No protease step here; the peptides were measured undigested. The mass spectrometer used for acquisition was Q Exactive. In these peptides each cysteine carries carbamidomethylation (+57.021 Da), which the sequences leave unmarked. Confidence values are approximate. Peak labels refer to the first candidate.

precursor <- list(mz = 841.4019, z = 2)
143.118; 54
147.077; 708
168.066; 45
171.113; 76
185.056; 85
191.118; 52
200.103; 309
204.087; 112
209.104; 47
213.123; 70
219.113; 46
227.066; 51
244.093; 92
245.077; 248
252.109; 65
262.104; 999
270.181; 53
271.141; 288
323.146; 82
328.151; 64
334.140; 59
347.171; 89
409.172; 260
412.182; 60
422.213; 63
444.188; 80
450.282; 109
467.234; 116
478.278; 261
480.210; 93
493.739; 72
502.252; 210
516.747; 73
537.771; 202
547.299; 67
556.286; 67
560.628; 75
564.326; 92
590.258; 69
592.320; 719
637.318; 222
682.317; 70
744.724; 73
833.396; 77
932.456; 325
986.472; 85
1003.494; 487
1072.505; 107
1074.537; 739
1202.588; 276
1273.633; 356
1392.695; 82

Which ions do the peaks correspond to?
143.118 = a2 | 147.077 = y1 | 171.113 = b2 | 191.118 = int(AF-CO) | 200.103 = int(AQ) | 209.104 = int(AH) | 219.113 = int(AF) | 244.093 = y2-H2O | 245.077 = y2-NH3 | 252.109 = int(HN) | 262.104 = y2 | 270.181 = b3 | 271.141 = int(AAQ) | 323.146 = int(AHN) | 334.140 = int(AFD) | 347.171 = int(QAF) | 409.172 = y3 | 412.182 = int(PNEA) | 422.213 = int(VAHN) | 450.282 = a5 | 478.278 = b5 | 480.210 = y4 | 493.739 = b10-NH3++ | 502.252 = b10++ | 537.771 = b11++ | 564.326 = a6 | 590.258 = y5-H2O | 592.320 = b6 | 637.318 = b13++ | 932.456 = b9 | 986.472 = b10-NH3 | 1003.494 = b10 | 1074.537 = b11 | 1202.588 = b12 | 1273.633 = b13

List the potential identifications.
GIVAHNPNEAAQAFDQ
Certainty: very high
Other contenders: none

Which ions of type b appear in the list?
b2, b3, b5, b6, b9, b10, b11, b12 and b13.

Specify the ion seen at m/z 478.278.
It is b5 at m/z 478.278: the first 5 residues (GIVAH), charge 1+.

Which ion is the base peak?
You are looking at y2 at m/z 262.104, which corresponds to the last 2 residues (DQ), charge 1+.

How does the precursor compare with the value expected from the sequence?
The mass error is +2.2 ppm, as the calculated m/z is 841.4001.